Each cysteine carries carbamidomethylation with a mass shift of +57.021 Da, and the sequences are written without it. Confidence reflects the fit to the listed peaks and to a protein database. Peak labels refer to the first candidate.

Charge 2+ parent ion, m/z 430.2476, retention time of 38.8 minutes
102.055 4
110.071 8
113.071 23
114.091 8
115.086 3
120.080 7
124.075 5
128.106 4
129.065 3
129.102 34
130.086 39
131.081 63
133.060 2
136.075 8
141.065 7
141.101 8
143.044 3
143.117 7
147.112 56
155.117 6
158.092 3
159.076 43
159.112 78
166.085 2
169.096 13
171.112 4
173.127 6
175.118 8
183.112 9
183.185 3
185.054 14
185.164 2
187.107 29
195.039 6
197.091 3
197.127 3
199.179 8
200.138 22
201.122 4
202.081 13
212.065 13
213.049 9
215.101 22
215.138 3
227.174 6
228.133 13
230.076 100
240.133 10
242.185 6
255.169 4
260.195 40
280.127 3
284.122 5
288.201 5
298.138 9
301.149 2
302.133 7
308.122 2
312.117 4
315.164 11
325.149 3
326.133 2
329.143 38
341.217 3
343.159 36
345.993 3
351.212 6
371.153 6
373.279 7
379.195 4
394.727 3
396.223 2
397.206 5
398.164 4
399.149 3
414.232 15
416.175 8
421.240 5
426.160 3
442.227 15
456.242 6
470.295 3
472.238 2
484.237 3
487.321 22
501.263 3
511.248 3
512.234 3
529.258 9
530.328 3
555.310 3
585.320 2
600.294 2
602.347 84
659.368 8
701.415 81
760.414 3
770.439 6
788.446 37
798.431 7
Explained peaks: [(129.102, "y1-H2O+"), (130.086, "y1-NH3+"), (131.081, "a2+"), (141.065, "b2-H2O+"), (147.112, "y1+"), (159.076, "b2+"), (240.133, "b3-H2O+"), (242.185, "y2-H2O+"), (260.195, "y2+"), (284.122, "SVD-H2O internal"), (302.133, "SVD internal"), (329.143, "VDN internal"), (341.217, "NII internal"), (343.159, "DNI internal"), (351.212, "y6++"), (373.279, "y3+"), (394.727, "y7++"), (416.175, "SVDN internal"), (421.240, "precursor-H2O++"), (442.227, "VDNI internal"), (456.242, "DNII internal"), (470.295, "y4-NH3+"), (487.321, "y4+"), (585.320, "y5-NH3+"), (600.294, "b6+"), (602.347, "y5+"), (701.415, "y6+"), (770.439, "y7-H2O+"), (788.446, "y7+")]
Peptide candidates:
1) ASVDNIIK	secure
Molecular formula: C37H66N10O13 | Monoisotopic mass: 858.4811 Da | Precursor mass error: -0.5 ppm | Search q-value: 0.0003 | Observed mass: 858.481 Da

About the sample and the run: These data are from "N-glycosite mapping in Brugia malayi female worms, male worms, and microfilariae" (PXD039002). In terms of species, the sample is from Brugia malayi. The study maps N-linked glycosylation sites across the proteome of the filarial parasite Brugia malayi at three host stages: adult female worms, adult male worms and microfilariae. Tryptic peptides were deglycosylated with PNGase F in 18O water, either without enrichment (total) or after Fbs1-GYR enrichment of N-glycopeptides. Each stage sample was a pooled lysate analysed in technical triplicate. Conditions of this sample: material: microfilariae; time: microfilariae; treatment: PNGase F deglycosylation in 18O water; extract: total tryptic peptides (no enrichment). Enzymatic digestion was performed using trypsin. The spectra come from Q Exactive, and fragmentation was by HCD.